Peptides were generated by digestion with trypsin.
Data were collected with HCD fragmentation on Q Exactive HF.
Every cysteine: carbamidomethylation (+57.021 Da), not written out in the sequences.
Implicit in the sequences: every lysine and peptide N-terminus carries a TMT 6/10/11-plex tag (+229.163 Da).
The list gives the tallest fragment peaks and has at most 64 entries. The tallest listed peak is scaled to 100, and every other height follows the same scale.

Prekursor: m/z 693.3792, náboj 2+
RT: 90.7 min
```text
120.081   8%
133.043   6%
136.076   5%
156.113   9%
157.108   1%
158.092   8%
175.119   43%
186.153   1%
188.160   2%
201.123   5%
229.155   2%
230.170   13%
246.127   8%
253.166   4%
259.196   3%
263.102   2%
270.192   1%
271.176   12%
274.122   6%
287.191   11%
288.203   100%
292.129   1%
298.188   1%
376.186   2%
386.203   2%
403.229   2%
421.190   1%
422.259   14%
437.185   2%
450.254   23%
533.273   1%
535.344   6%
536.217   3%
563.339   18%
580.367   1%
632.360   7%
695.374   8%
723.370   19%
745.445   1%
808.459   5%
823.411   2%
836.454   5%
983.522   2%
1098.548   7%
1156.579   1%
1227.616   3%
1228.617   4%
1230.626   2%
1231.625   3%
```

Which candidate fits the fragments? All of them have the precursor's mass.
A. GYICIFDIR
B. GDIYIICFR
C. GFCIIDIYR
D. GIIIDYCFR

Option A, GYICIFDIR. A count of matched b and y ions gives 11 for A, 2 for B, 2 for C and 2 for D.

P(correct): 99%
Peak labels:
| m/z | ion |
|---|---|
| 175.12 | y1 |
| 288.20 | y2 |
| 403.23 | y3 |
| 823.41 | y6 |
| 287.19 | b1 |
| 450.25 | b2 |
| 563.34 | b3 |
| 723.37 | b4 |
| 836.45 | b5 |
| 983.52 | b6 |
| 1098.55 | b7 |
| 157.11 | y1-H2O |
| 158.09 | y1-NH3 |
| 270.19 | y2-H2O |
| 271.18 | y2-NH3 |
| 386.20 | y3-NH3 |
| 533.27 | y4-NH3 |
| 259.20 | a1 |
| 422.26 | a2 |
| 535.34 | a3 |
| 695.37 | a4 |
| 808.46 | a5 |
| 246.13 | internal-IC-CO |
| 263.10 | internal-FD |
| 274.12 | internal-IC |
| 376.19 | internal-IFD |
| 421.19 | internal-CIF |
| 437.19 | internal-YIC |
| 536.22 | internal-CIFD |
| 120.08 | imm. F |
| 133.04 | imm. C(cam) |
| 136.08 | imm. Y |
| 230.17 | cleaved tag |